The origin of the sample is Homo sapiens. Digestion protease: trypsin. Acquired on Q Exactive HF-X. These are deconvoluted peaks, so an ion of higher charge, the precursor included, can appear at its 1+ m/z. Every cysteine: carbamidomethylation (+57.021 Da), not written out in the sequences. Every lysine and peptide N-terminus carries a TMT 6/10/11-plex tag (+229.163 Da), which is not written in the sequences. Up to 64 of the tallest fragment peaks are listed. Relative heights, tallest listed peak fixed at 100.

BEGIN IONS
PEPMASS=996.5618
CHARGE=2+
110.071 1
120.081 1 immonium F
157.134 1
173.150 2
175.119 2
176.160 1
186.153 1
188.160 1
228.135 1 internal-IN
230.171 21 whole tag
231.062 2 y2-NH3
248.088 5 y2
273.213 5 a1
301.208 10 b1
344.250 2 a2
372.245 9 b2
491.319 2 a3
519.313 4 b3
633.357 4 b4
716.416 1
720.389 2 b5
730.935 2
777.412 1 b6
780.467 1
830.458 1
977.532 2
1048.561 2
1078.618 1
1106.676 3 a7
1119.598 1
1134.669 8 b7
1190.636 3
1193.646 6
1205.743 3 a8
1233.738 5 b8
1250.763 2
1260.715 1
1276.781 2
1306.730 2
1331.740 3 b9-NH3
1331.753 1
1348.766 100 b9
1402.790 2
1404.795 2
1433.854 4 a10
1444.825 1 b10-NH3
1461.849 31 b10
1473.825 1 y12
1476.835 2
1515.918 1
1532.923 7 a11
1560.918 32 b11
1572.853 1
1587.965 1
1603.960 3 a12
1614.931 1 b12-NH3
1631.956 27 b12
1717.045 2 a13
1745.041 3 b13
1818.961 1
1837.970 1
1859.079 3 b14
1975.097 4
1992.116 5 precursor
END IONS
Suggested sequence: AAFNSGKVDIVAIND
Probability: 99%
Next best: none close
Chemical formula: C83[13C]8H148N20[15N]2O27
Calculated monoisotopic mass: 1991.1093 Da
Mass error: -0.1 ppm
Matched intensity: 85%
Taxon: Homo sapiens